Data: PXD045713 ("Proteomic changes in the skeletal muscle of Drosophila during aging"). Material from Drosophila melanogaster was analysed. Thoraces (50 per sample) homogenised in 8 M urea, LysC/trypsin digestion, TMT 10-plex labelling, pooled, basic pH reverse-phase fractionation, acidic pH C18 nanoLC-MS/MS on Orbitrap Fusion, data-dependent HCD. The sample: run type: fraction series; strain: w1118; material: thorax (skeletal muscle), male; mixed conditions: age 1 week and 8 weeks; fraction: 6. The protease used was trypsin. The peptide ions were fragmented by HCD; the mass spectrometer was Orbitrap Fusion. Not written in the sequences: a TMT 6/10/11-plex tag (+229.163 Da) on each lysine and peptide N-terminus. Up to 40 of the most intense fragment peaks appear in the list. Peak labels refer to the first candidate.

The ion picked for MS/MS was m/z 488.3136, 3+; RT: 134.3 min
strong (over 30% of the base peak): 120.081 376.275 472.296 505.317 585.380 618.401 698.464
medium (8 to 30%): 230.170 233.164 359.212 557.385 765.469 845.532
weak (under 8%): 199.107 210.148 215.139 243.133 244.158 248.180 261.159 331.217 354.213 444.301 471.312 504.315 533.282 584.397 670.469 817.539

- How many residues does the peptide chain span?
  8 amino acid residues.

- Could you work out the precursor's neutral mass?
  Applying (m/z − 1.00728) × 3 yields 1461.919 Da.

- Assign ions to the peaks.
  - y1, 376.275
- y2, 505.317
- y3, 618.401
- y4, 765.469
- b1, 359.212
- b2, 472.296
- b3, 585.380
- b4, 698.464
- b5, 845.532
- y2-H2O^2+, 244.158
- a1, 331.217
- a2, 444.301
- a3, 557.385
- a4, 670.469
- a5, 817.539
- LE-CO internal, 215.139
- LF-CO internal, 233.164
- LE internal, 243.133
- LF internal, 261.159
- Imm-F, 120.081
- tag ion, 230.170

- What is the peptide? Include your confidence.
  ELLLFLEK
Conf.: secure

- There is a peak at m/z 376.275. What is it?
  Assignment for m/z 376.275: y1, i.e. the last residue (K), charge 1+.

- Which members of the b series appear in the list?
  b1, b2, b3, b4 and b5.